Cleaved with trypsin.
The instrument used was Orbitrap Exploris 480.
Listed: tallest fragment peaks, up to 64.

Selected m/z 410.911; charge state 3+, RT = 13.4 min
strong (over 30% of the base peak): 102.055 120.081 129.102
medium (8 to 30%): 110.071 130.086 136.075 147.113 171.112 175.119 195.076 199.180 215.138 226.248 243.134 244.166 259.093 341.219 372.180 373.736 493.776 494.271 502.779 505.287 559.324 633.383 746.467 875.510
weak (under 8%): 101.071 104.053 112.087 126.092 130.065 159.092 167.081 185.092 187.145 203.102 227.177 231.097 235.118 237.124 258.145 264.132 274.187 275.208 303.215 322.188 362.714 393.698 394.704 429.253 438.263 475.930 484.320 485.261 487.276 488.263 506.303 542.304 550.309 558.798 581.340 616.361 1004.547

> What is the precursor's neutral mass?
(m/z − 1.00728) × 3 = 1229.711 Da.

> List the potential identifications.
LLEELKW[Oxidation]KR
Conf.: 90%

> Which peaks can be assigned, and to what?
Imm-E at 102.055; Imm-R-NH3 at 112.087; Imm-W at 159.092; y1 at 175.119; a2 at 199.180; b2 at 227.177; y2 at 303.215; y5 2+ at 373.736; y6-H2O 2+ at 429.253; y6 2+ at 438.263; b4 at 485.261; y3-H2O at 487.276; y3-NH3 at 488.263; y7-H2O 2+ at 493.776; y7-NH3 2+ at 494.271; y7 2+ at 502.779; y3 at 505.287; y8-H2O 2+ at 550.309; y8 2+ at 559.324; y4-NH3 at 616.361; y4 at 633.383; y5 at 746.467; y6 at 875.510; y7 at 1004.547